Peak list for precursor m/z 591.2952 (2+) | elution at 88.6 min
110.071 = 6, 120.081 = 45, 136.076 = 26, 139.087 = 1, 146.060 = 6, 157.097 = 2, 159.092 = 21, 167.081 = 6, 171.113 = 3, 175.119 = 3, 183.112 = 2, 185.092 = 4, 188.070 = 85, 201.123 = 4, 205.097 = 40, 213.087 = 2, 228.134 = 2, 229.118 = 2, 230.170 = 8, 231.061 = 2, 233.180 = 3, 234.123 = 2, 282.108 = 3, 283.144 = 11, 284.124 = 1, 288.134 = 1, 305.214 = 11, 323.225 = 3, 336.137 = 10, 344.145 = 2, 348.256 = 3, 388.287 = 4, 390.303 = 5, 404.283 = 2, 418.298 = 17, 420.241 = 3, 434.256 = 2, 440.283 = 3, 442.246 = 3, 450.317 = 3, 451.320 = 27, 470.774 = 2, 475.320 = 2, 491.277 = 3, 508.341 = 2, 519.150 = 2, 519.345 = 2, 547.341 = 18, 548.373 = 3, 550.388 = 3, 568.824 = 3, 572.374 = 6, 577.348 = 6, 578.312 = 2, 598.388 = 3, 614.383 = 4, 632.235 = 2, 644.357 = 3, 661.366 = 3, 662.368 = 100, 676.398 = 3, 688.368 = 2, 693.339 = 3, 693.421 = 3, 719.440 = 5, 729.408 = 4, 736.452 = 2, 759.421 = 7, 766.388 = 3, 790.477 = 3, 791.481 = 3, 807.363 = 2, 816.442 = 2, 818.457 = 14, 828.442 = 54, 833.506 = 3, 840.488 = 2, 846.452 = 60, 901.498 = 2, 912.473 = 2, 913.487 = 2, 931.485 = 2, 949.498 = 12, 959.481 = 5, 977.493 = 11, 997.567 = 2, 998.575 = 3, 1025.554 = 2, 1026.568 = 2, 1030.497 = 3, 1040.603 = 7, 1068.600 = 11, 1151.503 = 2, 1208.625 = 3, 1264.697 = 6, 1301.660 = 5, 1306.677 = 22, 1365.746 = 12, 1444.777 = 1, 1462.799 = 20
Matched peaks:
205.097 → y1+
336.137 → y2+
418.298 → b1+
547.341 → b2+
662.368 → b3+
759.421 → b4+
846.452 → b5+
977.493 → b6+
644.357 → b3-H2O+
828.442 → b5-H2O+
959.481 → b6-H2O+
390.303 → a1+
519.345 → a2+
818.457 → a5+
949.498 → a6+
157.097 → internal-PS-CO
167.081 → internal-PS-H2O
185.092 → internal-PS
213.087 → internal-DP
159.092 → imm. W
305.214 → tag ion
Candidates, best first:
- [TMTpro]-LEDPSMW, 0.99
Chemical formula: C47[13C]7H81N9[15N]2O16S
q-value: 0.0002
Taxon: Rattus norvegicus
Neutral mass: 1180.576 Da
Stretches of unproven order: none

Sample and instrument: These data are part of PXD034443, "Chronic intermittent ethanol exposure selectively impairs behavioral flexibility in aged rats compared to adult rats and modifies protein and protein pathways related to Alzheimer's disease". Sample: Rattus norvegicus. Sample details: material: hippocampus; time: young adult (8 weeks old at start); tmt mix: ethanol gavage and water gavage rats; fraction: 17. The sample was digested using trypsin. Mass spectrometer: Q Exactive HF.